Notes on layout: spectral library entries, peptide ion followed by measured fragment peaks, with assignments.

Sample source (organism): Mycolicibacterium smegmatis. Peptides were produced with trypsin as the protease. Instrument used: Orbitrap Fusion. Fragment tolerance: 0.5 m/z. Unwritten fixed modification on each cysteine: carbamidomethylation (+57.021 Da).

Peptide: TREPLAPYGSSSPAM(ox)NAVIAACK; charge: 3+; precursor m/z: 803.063
1251.67:1441 1247.62:1265 [b12 13C] 1246.60:1359 [b12] 1230.64:1217 [y12-H2O] 1223.69:1240
1161.64:1230 [y11] 1020.68:1030 991.59:1023 985.53:1665 [b9] 983.62:1083
971.48:1043 928.37:1291 900.20:1228 874.29:1143 864.15:1442
846.45:1038 [y8] 795.26:1641 794.47:1067 786.53:1130 784.18:1119
771.29:1196 763.13:1075 732.55:1560 [y7] 724.58:1049 723.40:6494
669.41:3093 668.36:10000 [b6 or y13 2+] 663.49:1438 662.47:1608 661.31:1776 [y6]
650.55:1359 640.35:1421 [a6] 600.20:1239 597.15:2046 581.40:1744 [y11 2+]
562.30:1808 [y5] 549.30:1175 532.45:1841 501.30:1278 471.11:1522
456.29:1137 [a4] 449.19:1564 [y4] 424.70:1250 405.31:1181 387.21:1160 [b3]
383.15:2331 [b7 2+] 378.29:1674 [y3] 359.15:1063 [a3] 334.69:1350 [b6 2+] 307.14:2867 [y2]
288.15:2198 241.11:1070 [b2-NH3] 233.22:1901 226.12:2062 199.16:1174
185.15:2763 175.15:1833 169.12:1080 166.11:1056 157.12:2216
147.22:2528 [y1] 136.07:1256 [imm(Y)] 130.10:1789 129.11:3399 [y1-H2O]
ID confidence: confident, 99%